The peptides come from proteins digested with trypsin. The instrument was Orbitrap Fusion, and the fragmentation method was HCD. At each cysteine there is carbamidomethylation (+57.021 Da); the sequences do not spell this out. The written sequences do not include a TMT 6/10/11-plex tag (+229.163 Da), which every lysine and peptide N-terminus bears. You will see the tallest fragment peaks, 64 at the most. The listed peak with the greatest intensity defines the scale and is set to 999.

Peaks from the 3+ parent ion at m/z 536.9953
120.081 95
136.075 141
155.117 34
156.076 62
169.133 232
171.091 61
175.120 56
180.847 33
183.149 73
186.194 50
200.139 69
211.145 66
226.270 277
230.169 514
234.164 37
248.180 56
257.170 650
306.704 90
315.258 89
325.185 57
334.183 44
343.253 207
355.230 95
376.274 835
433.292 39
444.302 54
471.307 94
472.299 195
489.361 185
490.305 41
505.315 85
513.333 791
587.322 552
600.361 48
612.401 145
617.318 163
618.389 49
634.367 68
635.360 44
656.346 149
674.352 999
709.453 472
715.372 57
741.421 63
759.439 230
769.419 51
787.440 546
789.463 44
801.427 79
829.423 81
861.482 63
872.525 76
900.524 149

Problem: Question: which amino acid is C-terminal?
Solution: Lysine (K).

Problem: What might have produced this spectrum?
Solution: LEN(deam)SIIPVHK
How sure: 0.99
Not ruled out: none close

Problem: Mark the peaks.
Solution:
183.15 → internal-IP-CO
211.15 → internal-IP
230.17 → cleaved tag
257.17 → y2²⁺
306.70 → y3²⁺
315.26 → a1
343.25 → b1
355.23 → y4²⁺
376.27 → y1
444.30 → a2
472.30 → b2
513.33 → y2
587.32 → b3
612.40 → y3
656.35 → b4-H2O
674.35 → b4
709.45 → y4
759.44 → a5
769.42 → b5-H2O
787.44 → b5
872.53 → a6
900.52 → b6